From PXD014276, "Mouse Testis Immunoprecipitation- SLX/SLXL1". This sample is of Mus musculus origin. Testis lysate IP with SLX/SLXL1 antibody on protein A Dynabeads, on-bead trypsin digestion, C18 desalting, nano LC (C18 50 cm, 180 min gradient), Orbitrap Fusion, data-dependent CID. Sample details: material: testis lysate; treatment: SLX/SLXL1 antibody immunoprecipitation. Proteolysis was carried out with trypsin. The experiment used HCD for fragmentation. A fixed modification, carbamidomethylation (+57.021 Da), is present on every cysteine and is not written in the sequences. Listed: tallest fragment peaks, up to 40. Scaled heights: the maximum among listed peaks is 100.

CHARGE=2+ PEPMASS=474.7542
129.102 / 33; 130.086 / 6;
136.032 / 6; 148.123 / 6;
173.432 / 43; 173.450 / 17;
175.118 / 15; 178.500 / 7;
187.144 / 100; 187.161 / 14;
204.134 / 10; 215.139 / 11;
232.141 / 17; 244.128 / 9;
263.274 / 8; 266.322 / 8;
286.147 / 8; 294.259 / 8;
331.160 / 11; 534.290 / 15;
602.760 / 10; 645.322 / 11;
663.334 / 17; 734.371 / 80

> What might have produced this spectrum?
  TLAESDKGK | secure

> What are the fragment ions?
187.144 is a2 | 734.371 is y7 | 129.102 is y1-H2O | 663.334 is y6 | 534.290 is y5 | 331.160 is SDK internal | 215.139 is b2 | 645.322 is y6-H2O | 204.134 is y2 | 244.128 is DK internal | 130.086 is y1-NH3

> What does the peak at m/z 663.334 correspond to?
The peak at m/z 663.334 comes from y6, that is, the last 6 residues (ESDKGK), charge 1+.

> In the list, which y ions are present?
y2, y5, y6 and y7.

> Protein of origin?
Nuclear cap-binding protein subunit 1 (Ncbp1, Q3UYV9), residues 575 to 583.

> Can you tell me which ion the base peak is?
Ion: a2. m/z: 187.144. Corresponds to the first 2 residues (TL), charge 1+, minus CO.